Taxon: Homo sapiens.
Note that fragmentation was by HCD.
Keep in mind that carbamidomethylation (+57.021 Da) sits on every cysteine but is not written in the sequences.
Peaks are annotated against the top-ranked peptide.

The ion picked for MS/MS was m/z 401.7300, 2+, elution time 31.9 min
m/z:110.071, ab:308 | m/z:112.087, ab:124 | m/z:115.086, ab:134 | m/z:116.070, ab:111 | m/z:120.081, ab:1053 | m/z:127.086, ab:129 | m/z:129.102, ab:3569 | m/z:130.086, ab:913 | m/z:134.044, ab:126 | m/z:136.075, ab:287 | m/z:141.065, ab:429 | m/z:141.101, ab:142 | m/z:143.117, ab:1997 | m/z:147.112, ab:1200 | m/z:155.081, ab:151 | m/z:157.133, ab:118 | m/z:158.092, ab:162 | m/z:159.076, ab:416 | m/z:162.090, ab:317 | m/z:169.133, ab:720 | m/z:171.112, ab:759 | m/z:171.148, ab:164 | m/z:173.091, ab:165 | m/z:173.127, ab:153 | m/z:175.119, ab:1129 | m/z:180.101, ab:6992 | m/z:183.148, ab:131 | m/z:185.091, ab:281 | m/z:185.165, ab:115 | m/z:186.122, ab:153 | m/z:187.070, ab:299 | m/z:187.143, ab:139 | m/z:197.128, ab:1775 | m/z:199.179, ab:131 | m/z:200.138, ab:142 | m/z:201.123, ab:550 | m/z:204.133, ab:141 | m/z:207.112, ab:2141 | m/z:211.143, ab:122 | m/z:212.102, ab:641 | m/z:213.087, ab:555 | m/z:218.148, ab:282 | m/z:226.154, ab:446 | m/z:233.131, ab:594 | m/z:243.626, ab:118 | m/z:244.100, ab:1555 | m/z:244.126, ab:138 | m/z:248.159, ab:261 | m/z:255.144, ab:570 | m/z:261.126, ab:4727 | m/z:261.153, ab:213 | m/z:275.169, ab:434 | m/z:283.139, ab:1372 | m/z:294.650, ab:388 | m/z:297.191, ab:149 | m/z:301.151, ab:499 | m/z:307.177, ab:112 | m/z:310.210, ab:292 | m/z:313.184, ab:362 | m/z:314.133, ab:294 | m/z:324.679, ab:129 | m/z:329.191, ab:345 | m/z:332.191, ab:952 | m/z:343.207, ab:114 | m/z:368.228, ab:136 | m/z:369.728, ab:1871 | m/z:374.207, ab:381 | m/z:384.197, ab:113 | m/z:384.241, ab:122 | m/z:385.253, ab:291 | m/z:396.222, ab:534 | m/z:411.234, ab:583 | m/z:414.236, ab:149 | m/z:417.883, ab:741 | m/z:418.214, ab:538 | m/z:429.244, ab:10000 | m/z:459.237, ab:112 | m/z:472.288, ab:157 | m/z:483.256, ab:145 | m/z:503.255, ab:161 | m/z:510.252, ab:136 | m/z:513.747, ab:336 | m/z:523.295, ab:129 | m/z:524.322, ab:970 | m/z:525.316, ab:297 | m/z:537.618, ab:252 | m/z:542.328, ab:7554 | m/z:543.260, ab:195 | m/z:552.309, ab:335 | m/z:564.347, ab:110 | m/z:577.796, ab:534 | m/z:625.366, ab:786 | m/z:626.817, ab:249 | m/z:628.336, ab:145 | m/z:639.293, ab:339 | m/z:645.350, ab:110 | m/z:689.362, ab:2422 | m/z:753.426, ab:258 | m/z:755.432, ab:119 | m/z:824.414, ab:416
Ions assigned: 147.112 y1 +K, 218.148 y2 +A, 275.169 y3 +G, 332.191 y4 +G, 429.244 y5 +P, 542.328 y6 +I, 689.362 y7 +M[+15.9949], 261.126 b2 +LM[+15.9949], 374.207 b3 +I, 129.102 y1-H2O, 130.086 y1-NH3, 200.138 y2-H2O, 201.123 y2-NH3, 625.366 y7-CH4SO, 197.128 b2-CH4SO, 310.210 b3-CH4SO, 233.131 a2, 369.728 prec-CH4SO++, 212.102 internal-PGG, 283.139 internal-PGGA
Suggested sequence: LM[+15.9949]IPGGAK
Confidence: high, 90%
Next best: none in contention
Formula: C35H63N9O10S; Monoisotopic mass: 801.4419 Da; Explained intensity: 54%; Bonds covered: 7 of 7; Source protein: Dihydropyrimidinase-related protein 5 (DPYSL5, Q9BPU6); Protein positions: 42-49; Neutral mass: 801.445 Da; Order not shown by the fragments: none